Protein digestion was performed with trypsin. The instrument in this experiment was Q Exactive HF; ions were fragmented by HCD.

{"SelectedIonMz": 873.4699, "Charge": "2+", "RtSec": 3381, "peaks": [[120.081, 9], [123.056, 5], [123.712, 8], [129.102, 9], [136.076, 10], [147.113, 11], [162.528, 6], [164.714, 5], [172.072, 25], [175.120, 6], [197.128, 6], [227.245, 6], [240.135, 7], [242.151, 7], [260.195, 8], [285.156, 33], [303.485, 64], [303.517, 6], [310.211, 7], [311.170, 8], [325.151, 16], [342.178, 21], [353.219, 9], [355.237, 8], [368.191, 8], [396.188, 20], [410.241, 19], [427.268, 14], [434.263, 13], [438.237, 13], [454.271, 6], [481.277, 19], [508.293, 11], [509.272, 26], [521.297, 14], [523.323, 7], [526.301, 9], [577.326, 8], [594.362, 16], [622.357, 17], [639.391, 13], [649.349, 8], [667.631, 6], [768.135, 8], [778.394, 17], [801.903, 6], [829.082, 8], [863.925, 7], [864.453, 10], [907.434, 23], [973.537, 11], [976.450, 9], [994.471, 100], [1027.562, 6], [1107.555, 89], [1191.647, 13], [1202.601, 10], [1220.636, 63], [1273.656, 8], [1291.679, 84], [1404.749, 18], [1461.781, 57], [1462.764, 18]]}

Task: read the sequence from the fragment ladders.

For precursor m/z 873.4699 and charge 2+: neutral mass 1744.925 Da.

y ions, from the C-terminus, starting at water plus a proton (19.018):
y1 147.113: +128.095 = K
y2 260.195: +113.082 = L/I
y4 434.263: +174.068 = perhaps S + S
y5 521.297: +87.034 = S
y6 649.349: +128.052 = Q
y7 778.394: +129.045 = E
y8 907.434: +129.040 = E
y9 994.471: +87.037 = S
y10 1107.555: +113.084 = L/I
y11 1220.636: +113.081 = L/I
y12 1291.679: +71.043 = A
y13 1404.749: +113.070 = L/I
y14 1461.781: +57.032 = G
End of the y ladder to MH+: 284.15 = a mass that would fit Q + R

b-ion ladder, read starting at the N-terminus, from a single proton (1.007):
b2 172.072: +171.065 = a mass that would fit G + N
b3 285.156: +113.084 = L/I
b4 342.178: +57.022 = G
b6 526.301: +184.123 = a mass that would fit A + L/I
b7 639.391: +113.090 = L/I

What the steps support is <171.065>LGLALLSEEQS<174.068>LK; they leave the rest open. L stands for leucine or isoleucine, which have the same mass.

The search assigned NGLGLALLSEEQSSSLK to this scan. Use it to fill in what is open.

The gap of 171.065 is NG, calculated 171.064.
The gap of 174.068 is SS, calculated 174.064.
Its calculated mass is 1744.921 Da, and the precursor gives 1744.925.

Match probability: 99%
Peaks accounted for:
- 994.471: y9
- 1107.555: y10
- 1291.679: y12
- 1220.636: y11
- 1461.781: y14
- 285.156: b3
- 509.272: b6-NH3
- 172.072: b2
- 907.434: y8
- 342.178: b4
- 1404.749: y13
- 778.394: y7
- 622.357: b7-NH3
- 325.151: b4-NH3
- 521.297: y5
- 639.391: b7
- 434.263: y4
- 438.237: b5-NH3
- 508.293: b6-H2O
- 147.113: y1
- 864.453: prec-H2O²⁺
- 526.301: b6
- 976.450: y9-H2O
- 129.102: y1-H2O
- 355.237: internal LGLA
- 649.349: y6
- 1273.656: y12-H2O
- 260.195: y2
- 242.151: internal GLA